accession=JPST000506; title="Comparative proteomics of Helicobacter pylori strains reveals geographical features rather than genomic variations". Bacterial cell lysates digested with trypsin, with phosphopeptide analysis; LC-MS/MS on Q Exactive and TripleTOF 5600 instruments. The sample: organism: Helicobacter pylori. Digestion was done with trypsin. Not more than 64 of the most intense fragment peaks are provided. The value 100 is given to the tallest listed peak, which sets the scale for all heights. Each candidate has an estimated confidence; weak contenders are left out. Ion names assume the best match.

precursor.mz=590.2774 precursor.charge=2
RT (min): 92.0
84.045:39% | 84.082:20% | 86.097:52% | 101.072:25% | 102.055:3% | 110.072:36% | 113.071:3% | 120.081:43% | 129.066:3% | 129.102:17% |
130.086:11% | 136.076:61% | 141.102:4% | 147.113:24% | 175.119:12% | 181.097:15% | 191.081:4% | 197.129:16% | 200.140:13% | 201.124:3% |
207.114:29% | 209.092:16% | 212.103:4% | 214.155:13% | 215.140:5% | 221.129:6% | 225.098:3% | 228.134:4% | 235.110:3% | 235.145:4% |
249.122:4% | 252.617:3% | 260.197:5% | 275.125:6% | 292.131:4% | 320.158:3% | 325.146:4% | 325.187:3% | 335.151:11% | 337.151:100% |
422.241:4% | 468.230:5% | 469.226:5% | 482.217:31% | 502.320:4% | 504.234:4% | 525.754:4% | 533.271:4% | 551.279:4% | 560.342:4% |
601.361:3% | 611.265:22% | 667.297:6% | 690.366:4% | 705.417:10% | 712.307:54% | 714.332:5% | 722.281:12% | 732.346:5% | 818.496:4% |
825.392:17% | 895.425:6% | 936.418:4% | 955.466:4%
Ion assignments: [(175.119, "y1+ +R"), (335.151, "y2+ +C[+57.0215]"), (482.217, "y3+ +F"), (611.265, "y4+ +E"), (712.307, "y5+ +T"), (825.392, "y6+ +L"), (525.754, "y8++ +PQ"), (936.418, "y7-NH3+"), (209.092, "b2-H2O+"), (337.151, "b3-H2O+"), (551.279, "b5-H2O+"), (102.055, "a1+"), (197.129, "int LT-H2O"), (215.140, "int LT"), (84.045, "immonium E-H2O"), (86.097, "immonium L/I"), (101.072, "immonium Q"), (120.081, "immonium F")]
Call: EPQLTEFC[+57.0215]R, 99%
Mods: carbamidomethylation on C8; Calculated monoisotopic mass: 1178.5390 Da; Mass error: +1.0 ppm; Backbone bonds with an ion: 7 of 8; Order not fixed by the main ion series: P2-Q3